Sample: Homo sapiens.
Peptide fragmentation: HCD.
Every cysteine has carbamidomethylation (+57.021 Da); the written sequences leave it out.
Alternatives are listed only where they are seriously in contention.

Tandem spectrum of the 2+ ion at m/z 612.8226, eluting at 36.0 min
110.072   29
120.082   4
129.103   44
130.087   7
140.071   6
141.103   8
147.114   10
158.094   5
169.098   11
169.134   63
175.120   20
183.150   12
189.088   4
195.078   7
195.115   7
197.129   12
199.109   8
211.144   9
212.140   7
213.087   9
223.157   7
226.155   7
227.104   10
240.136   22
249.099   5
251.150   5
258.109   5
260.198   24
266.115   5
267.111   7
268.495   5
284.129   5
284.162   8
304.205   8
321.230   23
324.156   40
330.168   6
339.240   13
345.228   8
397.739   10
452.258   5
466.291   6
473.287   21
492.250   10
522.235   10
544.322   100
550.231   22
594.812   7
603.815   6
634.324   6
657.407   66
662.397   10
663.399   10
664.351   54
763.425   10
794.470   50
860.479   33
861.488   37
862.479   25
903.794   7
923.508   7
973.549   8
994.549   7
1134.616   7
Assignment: ETAEHIAQGLR
Confidence in the match: high, 99%
Modifications: none; Formula: C51H85N17O18; Precursor mass error: +3.9 ppm; Share of listed intensity explained: 36%; Protein match: Tyrosine-protein kinase BTK (BTK, Q06187); Precursor neutral mass: 1223.631 Da; Order not shown by the fragments: E1-T2, G9-L10
Marked peaks:
110.072   29 immonium H
120.082   4 unassigned
129.103   44 unassigned
130.087   7 unassigned
140.071   6 unassigned
141.103   8 unassigned
147.114   10 unassigned
158.094   5 y_1-NH3
169.098   11 unassigned
169.134   63 unassigned
175.120   20 y_1
183.150   12 unassigned
189.088   4 unassigned
195.078   7 unassigned
195.115   7 unassigned
197.129   12 unassigned
199.109   8 unassigned
211.144   9 unassigned
212.140   7 unassigned
213.087   9 b_2-H2O
223.157   7 unassigned
226.155   7 unassigned
227.104   10 unassigned
240.136   22 unassigned
249.099   5 unassigned
251.150   5 unassigned
258.109   5 unassigned
260.198   24 unassigned
266.115   5 unassigned
267.111   7 unassigned
268.495   5 unassigned
284.129   5 b_3-H2O
284.162   8 unassigned
304.205   8 unassigned
321.230   23 unassigned
324.156   40 unassigned
330.168   6 unassigned
339.240   13 unassigned
345.228   8 y_3
397.739   10 y_7++
452.258   5 unassigned
466.291   6 unassigned
473.287   21 y_4
492.250   10 unassigned
522.235   10 unassigned
544.322   100 y_5
550.231   22 b_5-H2O
594.812   7 unassigned
603.815   6 parent-H2O++
634.324   6 unassigned
657.407   66 y_6
662.397   10 unassigned
663.399   10 unassigned
664.351   54 unassigned
763.425   10 unassigned
794.470   50 y_7
860.479   33 unassigned
861.488   37 unassigned
862.479   25 unassigned
903.794   7 unassigned
923.508   7 y_8
973.549   8 unassigned
994.549   7 y_9
1134.616   7 unassigned
Looks chimeric with: KPLPPEPAAAPVSTSELK (3+), giving y_1 147.11, b_2 226.16, y_2 260.20, b_3 339.24, y_6 664.35, y_7 763.43, y_8 860.48